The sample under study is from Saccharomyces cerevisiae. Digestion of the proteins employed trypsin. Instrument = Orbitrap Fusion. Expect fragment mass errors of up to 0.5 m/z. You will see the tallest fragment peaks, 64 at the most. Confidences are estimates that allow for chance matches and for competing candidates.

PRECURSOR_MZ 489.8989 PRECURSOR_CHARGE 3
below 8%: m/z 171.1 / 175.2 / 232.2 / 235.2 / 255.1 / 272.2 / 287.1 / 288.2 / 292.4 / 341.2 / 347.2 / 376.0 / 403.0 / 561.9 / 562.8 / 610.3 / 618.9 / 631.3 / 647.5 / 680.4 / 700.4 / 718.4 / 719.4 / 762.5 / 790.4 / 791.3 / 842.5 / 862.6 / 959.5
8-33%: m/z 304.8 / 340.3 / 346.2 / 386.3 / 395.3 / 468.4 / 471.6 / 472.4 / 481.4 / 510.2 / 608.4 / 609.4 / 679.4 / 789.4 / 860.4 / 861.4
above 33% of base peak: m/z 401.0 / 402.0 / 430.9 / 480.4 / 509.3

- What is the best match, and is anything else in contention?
  REESESAAVYNGR [0.99]

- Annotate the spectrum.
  {"y1": 175.2, "y2": 232.2, "y3": 346.2, "y4": 509.3, "y5": 608.4, "y5(2+)": 304.8, "y6": 679.4, "y6(2+)": 340.3, "y7(2+)": 376.0, "b5": 631.3, "b6": 718.4, "b7": 789.4, "b7(2+)": 395.3, "b8": 860.4, "b8(2+)": 430.9, "b9": 959.5, "b9(2+)": 480.4, "b10(2+)": 561.9, "b11(2+)": 618.9, "b6-H2O": 700.4, "b7-H2O(2+)": 386.3, "b9-H2O(2+) or b9-NH3(2+)": 471.6, "y4+i": 510.2, "y5+i": 609.4, "y6+i": 680.4, "b6+i": 719.4, "b7+i": 790.4, "b8+i": 861.4}

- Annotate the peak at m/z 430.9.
  m/z 430.9 is labelled b8(2+), which refers to the first 8 residues (REESESAA), charge 2+.

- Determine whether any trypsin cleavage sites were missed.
  1 found, after R1.